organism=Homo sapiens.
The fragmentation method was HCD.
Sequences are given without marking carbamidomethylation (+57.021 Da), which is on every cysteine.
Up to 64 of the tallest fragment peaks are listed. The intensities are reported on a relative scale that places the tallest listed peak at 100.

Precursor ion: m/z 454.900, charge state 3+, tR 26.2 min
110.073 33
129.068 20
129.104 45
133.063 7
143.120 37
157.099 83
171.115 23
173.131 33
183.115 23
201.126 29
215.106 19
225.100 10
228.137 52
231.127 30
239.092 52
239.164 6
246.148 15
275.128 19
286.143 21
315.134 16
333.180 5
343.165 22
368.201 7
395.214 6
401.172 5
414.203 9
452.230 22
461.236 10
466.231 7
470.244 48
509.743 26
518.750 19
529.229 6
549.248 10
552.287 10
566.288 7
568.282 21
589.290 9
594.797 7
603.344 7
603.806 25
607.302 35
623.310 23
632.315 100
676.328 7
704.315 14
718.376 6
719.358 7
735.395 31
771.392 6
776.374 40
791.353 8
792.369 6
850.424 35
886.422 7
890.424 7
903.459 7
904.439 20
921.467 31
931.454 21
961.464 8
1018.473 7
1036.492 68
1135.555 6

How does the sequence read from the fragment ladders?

Charge 3+ and m/z 454.900 put the neutral mass of the precursor at 1361.678 Da.

y series (read from the C-terminus; start 19.018, water plus a proton):
y? 133.063: +114.045 = tentatively N, or G + G
y? 246.148: +113.085 = L/I
y? 333.180: +87.032 = S
y? 470.244: +137.064 = H
y? 607.302: +137.058 = H
y? 735.395: +128.093 = K
y? 850.424: +115.029 = D
y? 921.467: +71.043 = A
y? 1036.492: +115.025 = D
y? 1135.555: +99.063 = V
Gap from the last y ion to MH+: 227.13 = a gap that could be A + R, or L/I + N, or Q + V

The b-ion series, read from the N-terminus, with a start of 1.007 (one proton):
b? 157.099: +156.092 = a gap that could be R, or G + V
b? 228.137: +71.038 = A

So far the sequence reads [156.092 Da]AVDADKHHSL[114.045 Da], with masses in place of the unread parts. L is written for L/I.

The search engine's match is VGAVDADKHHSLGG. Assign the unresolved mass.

VG accounts for the 156.092 gap (calc. 156.090).
GG accounts for the 114.045 gap (calc. 114.043).
The peptide's calculated mass is 1361.669 Da.

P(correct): 0.99
Annotated peaks:
- imm H, 110.073
- GA internal, 129.068
- a2+, 129.104
- y2+, 133.063
- AV-CO internal, 143.120
- b2+, 157.099
- AV internal, 171.115
- SL-CO internal, 173.131
- SL-H2O internal, 183.115
- SL internal, 201.126
- VD internal, 215.106
- HS internal, 225.100
- b3+, 228.137
- y3+, 246.148
- HH internal, 275.128
- AVD internal, 286.143
- y4+, 333.180
- GAVD internal, 343.165
- y7++, 368.201
- VDAD internal, 401.172
- y5-H2O+, 452.230
- y9++, 461.236
- y5+, 470.244
- y10-H2O++, 509.743
- y10++, 518.750
- y11++, 568.282
- y6-H2O+, 589.290
- y12-H2O++, 594.797
- y12++, 603.806
- y6+, 607.302
- y13-H2O++, 623.310
- y13++, 632.315
- y7-NH3+, 718.376
- y7+, 735.395
- y8+, 850.424
- y9-H2O+, 903.459
- y9-NH3+, 904.439
- y9+, 921.467
- y10-H2O+, 1018.473
- y10+, 1036.492
- y11+, 1135.555